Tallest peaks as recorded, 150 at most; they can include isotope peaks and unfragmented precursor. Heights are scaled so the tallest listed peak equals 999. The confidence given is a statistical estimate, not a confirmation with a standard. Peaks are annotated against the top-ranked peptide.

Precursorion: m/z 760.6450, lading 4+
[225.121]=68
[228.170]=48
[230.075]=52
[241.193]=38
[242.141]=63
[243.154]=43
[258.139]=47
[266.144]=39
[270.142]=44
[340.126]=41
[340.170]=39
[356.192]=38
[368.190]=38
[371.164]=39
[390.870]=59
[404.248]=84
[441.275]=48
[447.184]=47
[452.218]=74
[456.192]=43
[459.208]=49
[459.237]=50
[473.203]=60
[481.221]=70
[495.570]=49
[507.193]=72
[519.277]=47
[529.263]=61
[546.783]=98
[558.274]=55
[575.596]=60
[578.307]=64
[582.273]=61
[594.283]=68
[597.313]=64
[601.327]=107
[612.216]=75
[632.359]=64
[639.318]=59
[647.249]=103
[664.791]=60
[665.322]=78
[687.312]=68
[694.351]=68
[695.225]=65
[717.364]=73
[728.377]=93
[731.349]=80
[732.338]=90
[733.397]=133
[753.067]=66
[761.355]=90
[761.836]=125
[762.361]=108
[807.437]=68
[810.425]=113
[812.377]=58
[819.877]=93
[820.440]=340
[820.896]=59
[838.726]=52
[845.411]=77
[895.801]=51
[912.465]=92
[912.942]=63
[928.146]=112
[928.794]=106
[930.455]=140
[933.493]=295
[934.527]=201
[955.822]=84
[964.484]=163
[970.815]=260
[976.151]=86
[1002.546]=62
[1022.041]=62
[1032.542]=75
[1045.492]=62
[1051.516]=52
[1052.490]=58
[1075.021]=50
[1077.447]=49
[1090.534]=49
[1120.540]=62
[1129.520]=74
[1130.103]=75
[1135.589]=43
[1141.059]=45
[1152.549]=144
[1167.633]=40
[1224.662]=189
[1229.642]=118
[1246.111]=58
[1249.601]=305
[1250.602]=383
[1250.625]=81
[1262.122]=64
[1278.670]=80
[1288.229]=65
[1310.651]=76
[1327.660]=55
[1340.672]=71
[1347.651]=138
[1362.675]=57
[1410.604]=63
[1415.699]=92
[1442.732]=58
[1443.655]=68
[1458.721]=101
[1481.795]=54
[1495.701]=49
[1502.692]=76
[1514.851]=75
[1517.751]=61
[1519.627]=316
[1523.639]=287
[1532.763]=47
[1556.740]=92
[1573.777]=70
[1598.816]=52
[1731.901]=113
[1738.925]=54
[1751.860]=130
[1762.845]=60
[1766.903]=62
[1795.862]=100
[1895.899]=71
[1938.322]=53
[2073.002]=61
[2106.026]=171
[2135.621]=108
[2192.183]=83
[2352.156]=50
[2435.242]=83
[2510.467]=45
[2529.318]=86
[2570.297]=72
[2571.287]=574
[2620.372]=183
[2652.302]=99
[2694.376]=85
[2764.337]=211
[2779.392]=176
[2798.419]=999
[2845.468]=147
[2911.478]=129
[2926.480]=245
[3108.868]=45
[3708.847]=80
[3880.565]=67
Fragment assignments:
- 225.121: b2-NH3
- 356.192: b3
- 404.248: y3
- 519.277: y4
- 632.359: y5
- 731.349: b14-NH3++
- 733.397: y6
- 753.067: y21+++
- 820.440: y7
- 933.493: y26+++
- 976.151: y27+++
- 1045.492: b20-NH3++
- 1167.633: y10
- 1224.662: y11
- 1731.901: y16
- 2571.287: y24
- 2620.372: y25-CH4SO
- 2798.419: y26
- 2926.480: y27
Candidate peptides:
1. IQNIGEQGHM(+15.99)ALLGHSLGAYISTLDKEK | 90%
Elemental formula: C132H215N37O43S
Precursor error: +0.5 ppm
Explained intensity: 25%
Protein match: Pyridoxal-dependent decarboxylase domain-containing protein 1 (Pdxdc1, Q99K01)
Measured neutral mass: 3038.551 Da
Order not shown by the fragments: G5-Q7, G8-L12, L13-L17, A19-I21, K26-K28

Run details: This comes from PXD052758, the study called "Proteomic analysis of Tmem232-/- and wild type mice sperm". Taxon: Mus musculus. Conditions of this sample: material: sperm from caudal epididymis; time: 8 weeks old; multiplexed genotypes: Tmem232 knockout and wild type. Proteolysis was carried out with trypsin. MS used: timsTOF Pro. Where isotope peaks gave a fragment's charge, it was converted to its singly charged m/z.